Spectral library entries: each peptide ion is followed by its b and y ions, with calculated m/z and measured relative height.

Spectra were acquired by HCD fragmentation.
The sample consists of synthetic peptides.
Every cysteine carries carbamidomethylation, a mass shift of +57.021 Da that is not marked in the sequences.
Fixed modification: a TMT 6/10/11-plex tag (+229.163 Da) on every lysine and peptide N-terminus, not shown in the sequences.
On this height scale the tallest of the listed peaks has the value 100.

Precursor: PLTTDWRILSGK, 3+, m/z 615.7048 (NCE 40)
376.276 / 5 = y1 | 433.297 / 11 = y2 | 440.307 / 10 = b2 | 451.803 / 3 = y6²⁺ | 520.329 / 23 = y3 | 541.355 / 8 = b3 | 544.843 / 100 = y7²⁺ | 550.309 / 4 = b7²⁺ | 633.413 / 18 = y4 | 642.402 / 5 = b4
652.880 / 1 = y9²⁺ | 703.404 / 2 = y10²⁺ | 746.497 / 16 = y5 | 757.429 / 58 = b5 | 759.946 / 2 = y11²⁺ | 943.509 / 2 = b6 | 1088.678 / 2 = y7

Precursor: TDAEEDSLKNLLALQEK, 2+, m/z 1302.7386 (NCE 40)
331.218 / 20 = b1 | 376.276 / 100 = y1 | 446.245 / 99 = b2 | 505.318 / 33 = y2 | 517.282 / 21 = b3 | 633.377 / 44 = y3 | 646.325 / 32 = b4 | 746.461 / 42 = y4 | 757.987 / 9 = y9²⁺ | 775.367 / 21 = b5
781.409 / 33 = b10²⁺ | 817.498 / 51 = y5 | 837.951 / 28 = b11²⁺ | 858.045 / 14 = y11²⁺ | 890.394 / 82 = b6 | 894.493 / 19 = b12²⁺ | 930.012 / 16 = b13²⁺ | 977.426 / 35 = b7 | 1043.666 / 12 = y7 | 1090.510 / 16 = b8
1157.709 / 17 = y8 | 1447.768 / 10 = b9 | 1561.811 / 26 = b10

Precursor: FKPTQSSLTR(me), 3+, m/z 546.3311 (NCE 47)
189.135 / 100 = y1 | 290.182 / 8 = y2 | 367.752 / 27 = b2²⁺ | 377.239 / 38 = b1 | 403.266 / 4 = y3 | 416.278 / 2 = b3²⁺ | 466.802 / 13 = b4²⁺ | 490.298 / 8 = y4 | 530.831 / 15 = b5²⁺ | 574.347 / 12 = b6²⁺
617.863 / 7 = b7²⁺ | 630.877 / 4 = y9²⁺ | 705.389 / 5 = y6 | 734.497 / 2 = b2 | 806.437 / 5 = y7 | 903.489 / 22 = y8

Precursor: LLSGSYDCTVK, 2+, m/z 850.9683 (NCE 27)
343.254 / 48 = b1 | 376.276 / 46 = y1 | 456.338 / 36 = b2 | 475.344 / 9 = y2 | 543.370 / 17 = b3 | 576.392 / 6 = y3 | 600.392 / 6 = b4 | 679.845 / 2 = y10²⁺ | 687.424 / 7 = b5 | 736.422 / 35 = y4
850.487 / 100 = b6 | 965.514 / 20 = b7 | 1014.513 / 3 = y6 | 1101.545 / 2 = y7 | 1125.545 / 2 = b8 | 1158.566 / 6 = y8 | 1226.592 / 3 = b9 | 1245.598 / 11 = y9 | 1325.661 / 6 = b10 | 1358.682 / 8 = y10

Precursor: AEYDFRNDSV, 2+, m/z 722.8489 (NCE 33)
118.086 / 1 = y1 | 205.118 / 3 = y2 | 301.207 / 7 = b1 | 430.250 / 13 = b2 | 506.258 / 8 = b6²⁺ | 563.280 / 2 = b7²⁺ | 590.289 / 2 = y5 | 593.313 / 5 = b3 | 620.793 / 58 = b8²⁺ | 664.309 / 6 = b9²⁺
708.340 / 100 = b4 | 737.358 / 76 = y6 | 852.385 / 2 = y7 | 855.409 / 6 = b5 | 1015.448 / 4 = y8 | 1144.491 / 4 = y9

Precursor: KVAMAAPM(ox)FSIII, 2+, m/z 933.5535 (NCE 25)
245.186 / 4 = y2 | 515.828 / 3 = b6²⁺ | 592.370 / 1 = y5 | 637.872 / 8 = b8²⁺ | 711.406 / 20 = b9²⁺ | 754.922 / 53 = b10²⁺ | 757.534 / 2 = b3 | 811.464 / 92 = b11²⁺ | 836.459 / 14 = y7 | 868.006 / 100 = b12²⁺
888.574 / 2 = b4 | 907.496 / 2 = y8 | 959.611 / 4 = b5 | 1030.648 / 22 = b6 | 1274.736 / 1 = b8

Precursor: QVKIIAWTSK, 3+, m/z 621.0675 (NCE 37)
358.229 / 26 = b1 | 376.276 / 58 = y1 | 407.781 / 58 = b3²⁺ | 457.297 / 16 = b2 | 463.308 / 42 = y2 | 464.323 / 100 = b4²⁺ | 520.865 / 100 = b5²⁺ | 556.384 / 84 = b6²⁺ | 564.355 / 63 = y3 | 649.423 / 21 = b7²⁺
699.947 / 11 = b8²⁺ | 702.953 / 16 = y8²⁺ | 743.463 / 11 = b9²⁺ | 750.435 / 58 = y4 | 752.487 / 21 = y9²⁺ | 814.555 / 11 = b3 | 821.472 / 68 = y5 | 927.639 / 11 = b4 | 934.556 / 26 = y6 | 1040.723 / 11 = b5
1047.640 / 11 = y7 | 1111.760 / 11 = b6

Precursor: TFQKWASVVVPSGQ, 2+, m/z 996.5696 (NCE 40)
147.076 / 12 = y1 | 204.098 / 13 = y2 | 291.130 / 11 = y3 | 331.218 / 9 = b1 | 388.183 / 25 = y4 | 478.286 / 5 = b2 | 487.251 / 3 = y5 | 606.345 / 8 = b3 | 654.379 / 100 = b7²⁺ | 703.913 / 32 = b8²⁺
753.448 / 11 = b9²⁺ | 963.603 / 9 = b4 | 1149.682 / 6 = b5 | 1220.719 / 6 = b6 | 1307.751 / 9 = b7 | 1406.820 / 3 = b8 | 1505.888 / 2 = b9